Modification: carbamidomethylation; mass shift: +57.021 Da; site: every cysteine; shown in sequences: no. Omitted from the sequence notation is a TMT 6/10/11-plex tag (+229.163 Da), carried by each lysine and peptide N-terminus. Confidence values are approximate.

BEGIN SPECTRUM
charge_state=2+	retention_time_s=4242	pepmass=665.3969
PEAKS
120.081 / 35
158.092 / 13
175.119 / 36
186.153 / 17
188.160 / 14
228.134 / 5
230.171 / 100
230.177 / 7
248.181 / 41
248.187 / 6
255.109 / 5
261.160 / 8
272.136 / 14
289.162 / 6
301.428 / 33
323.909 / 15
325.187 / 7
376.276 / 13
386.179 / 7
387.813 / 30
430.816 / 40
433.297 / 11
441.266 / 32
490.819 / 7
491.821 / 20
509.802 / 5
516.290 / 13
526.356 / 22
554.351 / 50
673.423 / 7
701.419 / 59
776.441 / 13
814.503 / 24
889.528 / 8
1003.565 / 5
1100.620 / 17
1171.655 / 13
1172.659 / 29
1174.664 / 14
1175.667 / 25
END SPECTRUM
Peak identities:
immonium F 120.08
y(1)-NH3 158.09
y(1) 175.12
internal NI 228.13
tag ion 230.17
internal IF 261.16
y(2)-NH3 272.14
y(2) 289.16
y(3)-NH3 386.18
b(2) 441.27
y(4) 516.29
a(3) 526.36
b(3) 554.35
a(4) 673.42
b(4) 701.42
y(6) 776.44
b(5) 814.50
y(7) 889.53
y(8) 1003.57
Assignment: PNIFILNNR 0.99
PTMs: only the fixed ones
Elemental formula: C58[13C]4H101N16[15N]O15
Precursor error: +1.9 ppm
Bond coverage: 7 of 8
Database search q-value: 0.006
Measured neutral mass: 1328.779 Da

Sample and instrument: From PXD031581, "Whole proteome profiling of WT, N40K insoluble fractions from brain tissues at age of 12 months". The sample derives from Mus musculus. The sample: run type: fraction series; material: hippocampus; time: 12 months of age; extract: RIPA-insoluble fraction (8 M urea, 2% SDS); tmt mix: wild type and N40K transgenic; fraction: 35. Proteins were proteolysed with trypsin. Instrument used: Q Exactive HF. Fragmentation used: HCD.